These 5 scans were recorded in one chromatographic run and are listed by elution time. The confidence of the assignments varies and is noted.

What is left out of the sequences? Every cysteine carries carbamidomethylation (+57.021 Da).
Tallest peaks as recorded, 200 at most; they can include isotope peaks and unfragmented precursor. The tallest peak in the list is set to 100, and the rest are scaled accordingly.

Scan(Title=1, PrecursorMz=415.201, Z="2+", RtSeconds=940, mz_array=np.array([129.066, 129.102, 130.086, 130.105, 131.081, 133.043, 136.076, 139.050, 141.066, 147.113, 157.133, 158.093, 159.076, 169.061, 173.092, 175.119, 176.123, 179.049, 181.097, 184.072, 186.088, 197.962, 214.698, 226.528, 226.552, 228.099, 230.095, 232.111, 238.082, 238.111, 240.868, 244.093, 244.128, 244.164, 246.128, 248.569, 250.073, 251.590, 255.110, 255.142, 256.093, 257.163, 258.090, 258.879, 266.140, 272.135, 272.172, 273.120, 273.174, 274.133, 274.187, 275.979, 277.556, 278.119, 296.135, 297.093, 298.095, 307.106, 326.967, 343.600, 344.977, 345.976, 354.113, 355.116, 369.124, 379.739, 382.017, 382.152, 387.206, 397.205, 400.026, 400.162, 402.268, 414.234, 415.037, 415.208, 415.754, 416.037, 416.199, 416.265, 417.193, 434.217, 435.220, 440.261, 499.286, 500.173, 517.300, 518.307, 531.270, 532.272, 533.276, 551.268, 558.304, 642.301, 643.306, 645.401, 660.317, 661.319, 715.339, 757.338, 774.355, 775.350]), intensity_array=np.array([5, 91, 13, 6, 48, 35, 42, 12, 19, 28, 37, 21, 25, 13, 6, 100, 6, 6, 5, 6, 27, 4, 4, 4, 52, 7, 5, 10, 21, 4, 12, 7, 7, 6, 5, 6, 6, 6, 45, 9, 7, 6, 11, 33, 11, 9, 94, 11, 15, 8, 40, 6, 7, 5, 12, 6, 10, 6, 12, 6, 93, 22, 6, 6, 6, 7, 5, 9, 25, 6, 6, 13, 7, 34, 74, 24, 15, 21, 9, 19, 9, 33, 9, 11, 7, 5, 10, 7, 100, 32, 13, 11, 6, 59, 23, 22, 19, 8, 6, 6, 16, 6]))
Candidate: GTHFDPR (50%)
Fragment ions:
y1+: 175.119
y2+: 272.172
b2+: 159.076
b3+: 296.135
y1-NH3+: 158.093
y2-NH3+: 255.142
b2-H2O+: 141.066
a2+: 131.081
internal HFD: 400.162
y1+ iso1: 176.123
y2+ iso1: 273.174

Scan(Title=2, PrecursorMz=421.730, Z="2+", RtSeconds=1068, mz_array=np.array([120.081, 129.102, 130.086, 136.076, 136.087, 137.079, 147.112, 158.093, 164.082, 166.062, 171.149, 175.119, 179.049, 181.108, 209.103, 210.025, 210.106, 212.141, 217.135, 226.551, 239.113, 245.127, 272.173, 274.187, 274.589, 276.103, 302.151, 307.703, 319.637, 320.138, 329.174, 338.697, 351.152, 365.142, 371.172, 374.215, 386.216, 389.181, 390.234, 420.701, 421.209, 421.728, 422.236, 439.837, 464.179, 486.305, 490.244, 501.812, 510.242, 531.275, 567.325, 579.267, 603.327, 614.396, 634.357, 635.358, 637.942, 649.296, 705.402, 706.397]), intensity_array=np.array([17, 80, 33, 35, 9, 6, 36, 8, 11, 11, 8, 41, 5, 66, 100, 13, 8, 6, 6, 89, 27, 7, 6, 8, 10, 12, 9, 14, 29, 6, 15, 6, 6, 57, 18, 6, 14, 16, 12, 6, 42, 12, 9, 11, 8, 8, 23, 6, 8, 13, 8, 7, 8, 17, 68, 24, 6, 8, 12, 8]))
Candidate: HAPFGSVK (85%)
PTMs: none
Elemental formula: C39H59N11O10
Source protein: NADH-dependent alcohol dehydrogenase (CBS1_07345, A0ABX5QTG6)
Organism: Fervidobacterium changbaicum
Fragment ions:
y1+: 147.112
y4+: 390.234
y6+: 634.357
y7+: 705.402
b2+: 209.103
b5+: 510.242
y1-H2O+: 129.102
y1-NH3+: 130.086
b6-H2O+: 579.267
a2+: 181.108
precursor++: 421.728
internal PFG: 302.151
internal PFGS: 389.181
Imm-F: 120.081
b2+ iso1: 210.106
y6+ iso1: 635.358

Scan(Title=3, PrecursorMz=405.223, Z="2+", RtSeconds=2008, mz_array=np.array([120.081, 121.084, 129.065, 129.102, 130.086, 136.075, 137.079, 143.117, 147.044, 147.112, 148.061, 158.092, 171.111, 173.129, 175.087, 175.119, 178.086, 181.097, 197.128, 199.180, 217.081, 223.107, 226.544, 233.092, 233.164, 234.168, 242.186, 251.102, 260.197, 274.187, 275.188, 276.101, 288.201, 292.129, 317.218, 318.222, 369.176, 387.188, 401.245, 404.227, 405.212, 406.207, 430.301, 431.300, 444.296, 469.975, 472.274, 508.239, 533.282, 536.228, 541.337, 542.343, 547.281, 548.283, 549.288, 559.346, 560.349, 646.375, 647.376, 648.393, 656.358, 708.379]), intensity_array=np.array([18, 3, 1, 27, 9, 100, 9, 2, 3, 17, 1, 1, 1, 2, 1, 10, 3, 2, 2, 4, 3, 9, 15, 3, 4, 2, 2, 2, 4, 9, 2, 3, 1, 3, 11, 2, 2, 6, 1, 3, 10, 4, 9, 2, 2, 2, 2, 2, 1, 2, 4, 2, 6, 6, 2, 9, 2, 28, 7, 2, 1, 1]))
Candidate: YSEIGLK (95%)
PTMs: none
Elemental formula: C37H60N8O12
Source protein: Probable tRNA sulfurtransferase (thiI, A0ABX5QPP9)
Organism: Fervidobacterium changbaicum
Fragment ions:
y1+: 147.112
y2+: 260.197
y3+: 317.218
y4+: 430.301
y5+: 559.346
y6+: 646.375
b2+: 251.102
y1-H2O+: 129.102
y1-NH3+: 130.086
y2-H2O+: 242.186
y5-H2O+: 541.337
b2-H2O+: 233.092
a2+: 223.107
internal IG-CO: 143.117
internal IG: 171.111
internal SE: 217.081
internal SEIG: 387.188
Imm-Y: 136.075
Imm-Y iso1: 137.079
y3+ iso1: 318.222
y5-H2O+ iso1: 542.343
y5+ iso1: 560.349
y6+ iso1: 647.376

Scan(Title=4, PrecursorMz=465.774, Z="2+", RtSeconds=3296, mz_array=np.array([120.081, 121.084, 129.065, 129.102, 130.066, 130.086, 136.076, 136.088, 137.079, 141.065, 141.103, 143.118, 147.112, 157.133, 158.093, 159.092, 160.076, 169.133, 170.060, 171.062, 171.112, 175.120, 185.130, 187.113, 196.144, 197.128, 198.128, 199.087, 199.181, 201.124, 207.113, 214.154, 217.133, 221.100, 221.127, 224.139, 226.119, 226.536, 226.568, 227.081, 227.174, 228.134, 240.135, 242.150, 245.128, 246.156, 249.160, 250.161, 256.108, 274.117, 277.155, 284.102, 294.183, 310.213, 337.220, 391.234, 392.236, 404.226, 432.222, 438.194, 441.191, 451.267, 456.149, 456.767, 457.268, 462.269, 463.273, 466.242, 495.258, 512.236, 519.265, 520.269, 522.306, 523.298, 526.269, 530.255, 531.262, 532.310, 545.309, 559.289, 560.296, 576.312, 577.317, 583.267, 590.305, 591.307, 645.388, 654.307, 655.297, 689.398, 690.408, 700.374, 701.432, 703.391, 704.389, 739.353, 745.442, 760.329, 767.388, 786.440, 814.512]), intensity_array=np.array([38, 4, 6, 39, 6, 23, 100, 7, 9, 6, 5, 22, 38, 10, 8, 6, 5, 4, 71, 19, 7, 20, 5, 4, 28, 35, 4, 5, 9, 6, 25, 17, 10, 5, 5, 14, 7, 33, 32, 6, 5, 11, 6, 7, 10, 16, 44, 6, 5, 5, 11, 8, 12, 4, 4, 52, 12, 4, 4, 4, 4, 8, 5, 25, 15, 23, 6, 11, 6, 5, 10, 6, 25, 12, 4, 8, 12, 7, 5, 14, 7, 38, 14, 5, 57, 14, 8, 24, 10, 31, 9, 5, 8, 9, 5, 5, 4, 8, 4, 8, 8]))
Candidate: QLINAPFK (95%)
PTMs: none
Elemental formula: C44H71N11O11
Source protein: tRNA-splicing ligase RtcB (rtcB, A0AAE6CD63)
Organism: Fervidobacterium changbaicum
Fragment ions:
y1+: 147.112
y2+: 294.183
y3+: 391.234
y4+: 462.269
y5+: 576.312
y6+: 689.398
b2+: 242.150
y1-H2O+: 129.102
y1-NH3+: 130.086
y2-NH3+: 277.155
y5-NH3+: 559.289
b2-H2O+: 224.139
b3-H2O+: 337.220
b4-H2O+: 451.267
b5-H2O+: 522.306
a2+: 214.154
precursor-H2O++: 456.767
Imm-F: 120.081
Imm-F iso1: 121.084
y3+ iso1: 392.236
precursor-H2O++ iso1: 457.268
y4+ iso1: 463.273
y5-NH3+ iso1: 560.296
y5+ iso1: 577.317
y6+ iso1: 690.408

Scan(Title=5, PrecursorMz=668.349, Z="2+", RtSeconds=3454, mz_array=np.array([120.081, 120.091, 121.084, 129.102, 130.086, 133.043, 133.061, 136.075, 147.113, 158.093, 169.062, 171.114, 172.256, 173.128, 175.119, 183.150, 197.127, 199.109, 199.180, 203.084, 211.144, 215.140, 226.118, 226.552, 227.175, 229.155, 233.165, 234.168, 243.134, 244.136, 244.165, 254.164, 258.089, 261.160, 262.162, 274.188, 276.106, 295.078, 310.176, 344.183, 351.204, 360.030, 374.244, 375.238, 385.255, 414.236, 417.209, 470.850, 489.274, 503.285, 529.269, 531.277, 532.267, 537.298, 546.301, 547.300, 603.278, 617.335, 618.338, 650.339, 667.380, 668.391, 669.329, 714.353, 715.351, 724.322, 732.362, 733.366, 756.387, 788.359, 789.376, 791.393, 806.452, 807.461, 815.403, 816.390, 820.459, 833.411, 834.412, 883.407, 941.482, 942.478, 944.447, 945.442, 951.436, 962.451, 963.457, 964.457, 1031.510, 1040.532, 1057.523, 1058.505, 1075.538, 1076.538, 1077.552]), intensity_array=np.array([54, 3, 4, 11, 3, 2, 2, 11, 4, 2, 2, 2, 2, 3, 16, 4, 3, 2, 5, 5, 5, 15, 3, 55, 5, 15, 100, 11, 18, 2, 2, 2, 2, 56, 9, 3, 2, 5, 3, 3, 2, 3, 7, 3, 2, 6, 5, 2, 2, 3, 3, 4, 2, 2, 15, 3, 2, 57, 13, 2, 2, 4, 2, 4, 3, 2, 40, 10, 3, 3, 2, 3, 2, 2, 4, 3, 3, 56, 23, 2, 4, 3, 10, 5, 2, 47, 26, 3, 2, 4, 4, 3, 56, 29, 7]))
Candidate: not identified

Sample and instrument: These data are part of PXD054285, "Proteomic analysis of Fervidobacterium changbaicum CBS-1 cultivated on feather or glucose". Source species: Fervidobacterium changbaicum. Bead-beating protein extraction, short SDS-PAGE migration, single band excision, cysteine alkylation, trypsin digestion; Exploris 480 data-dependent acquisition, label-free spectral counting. The sample: strain: CBS-1; genome: CP026721. Enzymatic digestion was performed using trypsin. The mass spectrometer used for acquisition was Orbitrap Exploris 480.